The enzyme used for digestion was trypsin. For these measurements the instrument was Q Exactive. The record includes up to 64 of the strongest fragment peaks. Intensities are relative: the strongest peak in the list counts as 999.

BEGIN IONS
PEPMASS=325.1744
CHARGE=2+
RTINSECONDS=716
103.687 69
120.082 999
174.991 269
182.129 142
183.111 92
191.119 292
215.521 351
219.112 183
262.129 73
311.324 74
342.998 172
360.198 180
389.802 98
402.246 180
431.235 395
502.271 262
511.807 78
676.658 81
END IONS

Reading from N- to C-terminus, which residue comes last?
R, that is, arginine.

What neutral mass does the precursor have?
Applying (m/z − 1.00728) × 2 yields 648.334 Da.

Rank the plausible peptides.
1) FAAGAGR - 99%

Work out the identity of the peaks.
imm. F at 120.082, y5 at 431.235, a2 at 191.119, y6 at 502.271, b2 at 219.112, y4 at 360.198

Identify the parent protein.
Carnitinyl-CoA dehydratase (echA5, A0A045HVY5), residues 243 to 249.

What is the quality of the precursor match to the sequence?
Calculated m/z 325.1745 implies an error of -0.2 ppm.

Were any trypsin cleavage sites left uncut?
No.

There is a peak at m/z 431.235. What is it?
Ion y5 is the peak at m/z 431.235: the last 5 residues (AGAGR), charge 1+.